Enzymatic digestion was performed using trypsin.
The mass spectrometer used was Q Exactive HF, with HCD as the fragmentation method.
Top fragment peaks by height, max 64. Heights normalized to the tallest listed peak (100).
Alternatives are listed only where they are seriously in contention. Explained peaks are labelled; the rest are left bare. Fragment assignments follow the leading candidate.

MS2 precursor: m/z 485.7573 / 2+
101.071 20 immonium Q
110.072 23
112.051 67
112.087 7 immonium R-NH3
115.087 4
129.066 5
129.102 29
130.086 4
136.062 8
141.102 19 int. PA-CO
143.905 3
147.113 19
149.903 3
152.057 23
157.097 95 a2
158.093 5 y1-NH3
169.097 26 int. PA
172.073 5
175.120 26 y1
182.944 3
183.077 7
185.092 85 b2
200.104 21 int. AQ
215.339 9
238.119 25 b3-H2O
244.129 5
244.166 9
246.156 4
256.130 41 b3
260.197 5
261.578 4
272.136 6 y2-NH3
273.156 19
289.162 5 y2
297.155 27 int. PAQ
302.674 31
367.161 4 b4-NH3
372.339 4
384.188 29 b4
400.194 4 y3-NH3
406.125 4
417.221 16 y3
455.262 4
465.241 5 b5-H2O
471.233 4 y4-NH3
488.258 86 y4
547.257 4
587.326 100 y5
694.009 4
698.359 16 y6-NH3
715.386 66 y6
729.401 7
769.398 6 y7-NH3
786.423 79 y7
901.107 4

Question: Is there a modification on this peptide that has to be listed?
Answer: Nope.

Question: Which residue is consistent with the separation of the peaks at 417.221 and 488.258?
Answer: Between the peaks lies a gap of 71.037, matching alanine (A), for which the residue mass is 71.037.

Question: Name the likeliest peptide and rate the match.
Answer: SPAQVAQNR [0.99]

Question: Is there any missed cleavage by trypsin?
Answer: None were missed.

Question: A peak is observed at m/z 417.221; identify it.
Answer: The signal at m/z 417.221 is annotated y3: the last 3 residues (QNR), charge 1+.

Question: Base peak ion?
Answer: Ion: y5. m/z: 587.326. Corresponds to the last 5 residues (VAQNR), charge 1+.

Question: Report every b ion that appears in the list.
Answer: b2, b3 and b4.